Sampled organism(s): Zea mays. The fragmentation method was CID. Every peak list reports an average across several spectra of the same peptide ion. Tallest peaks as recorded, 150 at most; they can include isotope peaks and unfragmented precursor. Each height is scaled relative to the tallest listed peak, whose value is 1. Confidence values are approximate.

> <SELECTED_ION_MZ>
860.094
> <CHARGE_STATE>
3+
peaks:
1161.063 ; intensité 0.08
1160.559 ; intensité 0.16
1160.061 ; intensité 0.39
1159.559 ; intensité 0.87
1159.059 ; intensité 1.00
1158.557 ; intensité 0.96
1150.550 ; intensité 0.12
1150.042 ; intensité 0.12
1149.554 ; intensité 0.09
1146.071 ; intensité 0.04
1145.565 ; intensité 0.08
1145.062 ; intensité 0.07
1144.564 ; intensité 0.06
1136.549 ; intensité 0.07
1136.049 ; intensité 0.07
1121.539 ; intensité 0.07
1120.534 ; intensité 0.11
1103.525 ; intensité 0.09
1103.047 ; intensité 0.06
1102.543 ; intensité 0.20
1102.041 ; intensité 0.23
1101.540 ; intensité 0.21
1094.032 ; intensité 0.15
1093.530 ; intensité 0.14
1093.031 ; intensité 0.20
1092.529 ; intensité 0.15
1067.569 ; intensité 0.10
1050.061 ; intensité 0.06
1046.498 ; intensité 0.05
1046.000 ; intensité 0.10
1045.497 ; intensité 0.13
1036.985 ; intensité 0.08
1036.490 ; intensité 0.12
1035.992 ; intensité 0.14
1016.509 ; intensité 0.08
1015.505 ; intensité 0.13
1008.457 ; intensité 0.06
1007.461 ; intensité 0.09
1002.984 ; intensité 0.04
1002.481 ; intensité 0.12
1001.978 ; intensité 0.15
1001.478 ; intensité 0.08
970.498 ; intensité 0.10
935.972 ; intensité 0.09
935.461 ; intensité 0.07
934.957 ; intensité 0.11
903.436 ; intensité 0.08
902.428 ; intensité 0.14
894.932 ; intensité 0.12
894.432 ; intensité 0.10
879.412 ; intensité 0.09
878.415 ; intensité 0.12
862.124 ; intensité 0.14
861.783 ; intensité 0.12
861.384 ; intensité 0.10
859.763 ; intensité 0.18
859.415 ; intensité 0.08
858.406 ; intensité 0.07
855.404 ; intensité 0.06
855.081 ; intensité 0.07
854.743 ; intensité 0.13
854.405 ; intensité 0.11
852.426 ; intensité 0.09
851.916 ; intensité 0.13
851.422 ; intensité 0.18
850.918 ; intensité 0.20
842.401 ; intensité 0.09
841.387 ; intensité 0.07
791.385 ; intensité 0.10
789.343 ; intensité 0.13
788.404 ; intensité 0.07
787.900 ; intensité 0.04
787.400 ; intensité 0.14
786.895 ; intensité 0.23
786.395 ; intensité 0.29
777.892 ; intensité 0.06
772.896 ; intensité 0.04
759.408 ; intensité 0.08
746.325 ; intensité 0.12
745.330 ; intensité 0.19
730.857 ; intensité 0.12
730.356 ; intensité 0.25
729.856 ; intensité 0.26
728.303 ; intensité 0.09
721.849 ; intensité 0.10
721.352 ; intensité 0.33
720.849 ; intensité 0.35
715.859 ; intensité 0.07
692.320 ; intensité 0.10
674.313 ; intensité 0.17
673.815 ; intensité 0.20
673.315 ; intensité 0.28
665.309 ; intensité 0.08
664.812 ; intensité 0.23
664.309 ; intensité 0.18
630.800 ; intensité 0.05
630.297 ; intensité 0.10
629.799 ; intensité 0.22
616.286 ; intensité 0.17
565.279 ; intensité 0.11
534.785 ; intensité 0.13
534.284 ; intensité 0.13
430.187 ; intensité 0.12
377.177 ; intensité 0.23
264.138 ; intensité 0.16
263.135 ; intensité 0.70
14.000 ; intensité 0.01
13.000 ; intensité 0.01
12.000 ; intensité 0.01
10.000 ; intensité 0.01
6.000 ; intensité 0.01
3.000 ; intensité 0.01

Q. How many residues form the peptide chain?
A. Residues: 23.

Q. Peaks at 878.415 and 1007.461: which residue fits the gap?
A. The separation is 129.046, consistent with glutamate (E) at residue mass 129.043.

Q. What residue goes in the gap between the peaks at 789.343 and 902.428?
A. It works out to 113.085, which fits leucine or isoleucine (L/I) (residue mass 113.084).

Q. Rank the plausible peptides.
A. KGHSYSEIINESLIESVDSLNPF [0.99]

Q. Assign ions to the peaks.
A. 263.135 = y2+ | 264.138 = y2+ 13C | 377.177 = y3+ | 430.187 = internal-DSLN | 565.279 = b10++ | 629.799 = b11++ | 630.297 = b11++ 13C | 630.800 = b11++ 13C2 | 664.309 = b12-H2O++ | 664.812 = b12-H2O++ 13C | 665.309 = b12-H2O++ 13C2 | 673.315 = b12++ | 673.815 = b12++ 13C | 674.313 = b12++ 13C2 | 692.320 = y6+ | 720.849 = b13-H2O++ | 721.352 = b13-H2O++ 13C | 721.849 = b13-H2O++ 13C2 | 729.856 = b13++ | 730.356 = b13++ 13C | 730.857 = b13++ 13C2 | 777.892 = b14-NH3++ | 786.395 = b14++ | 786.895 = b14++ 13C | 787.400 = b14++ 13C2 | 787.900 = b14++ 13C3 | 789.343 = b7+ | 791.385 = y7+ | 842.401 = b15-NH3++ | 850.918 = b15++ | 851.422 = b15++ 13C | 851.916 = b15++ 13C2 | 852.426 = b15++ 13C3 | 854.405 = prec-NH3+++ | 854.743 = prec-NH3+++ 13C | 855.081 = prec-NH3+++ 13C2 | 855.404 = prec-NH3+++ 13C3 | 878.415 = y8+ | 879.412 = y8+ 13C | 894.432 = b16++ | 894.932 = b16++ 13C | 902.428 = b8+ | 903.436 = b8+ 13C | 934.957 = b17-H2O++ | 935.461 = b17-H2O++ 13C | 935.972 = b17-H2O++ 13C2 | 1001.478 = b18++ | 1001.978 = b18++ 13C | 1002.481 = b18++ 13C2 | 1002.984 = b18++ 13C3 | 1007.461 = y9+ | 1008.457 = y9+ 13C | 1015.505 = b9+ | 1016.509 = b9+ 13C | 1035.992 = b19-H2O++ | 1036.490 = b19-H2O++ 13C | 1036.985 = b19-H2O++ 13C2 | 1092.529 = b20-H2O++ | 1093.031 = b20-H2O++ 13C | 1093.530 = b20-H2O++ 13C2 | 1094.032 = b20-H2O++ 13C3 | 1101.540 = b20++ | 1102.041 = b20++ 13C | 1102.543 = b20++ 13C2 | 1103.047 = b20++ 13C3 | 1120.534 = y10+ | 1121.539 = y10+ 13C | 1149.554 = b21-H2O++ | 1150.042 = b21-H2O++ 13C | 1150.550 = b21-H2O++ 13C2 | 1158.557 = b21++ | 1159.059 = b21++ 13C | 1159.559 = b21++ 13C2 | 1160.061 = b21++ 13C3

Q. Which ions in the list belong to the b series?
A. b7, b8, b9, b10, b11, b12, b13, b14, b15, b16, b18, b20 and b21.

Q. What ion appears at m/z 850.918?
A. mz=850.918; ion=b15++; description=the first 15 residues (KGHSYSEIINESLIE), charge 2+

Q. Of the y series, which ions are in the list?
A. y2, y3, y6, y7, y8, y9 and y10.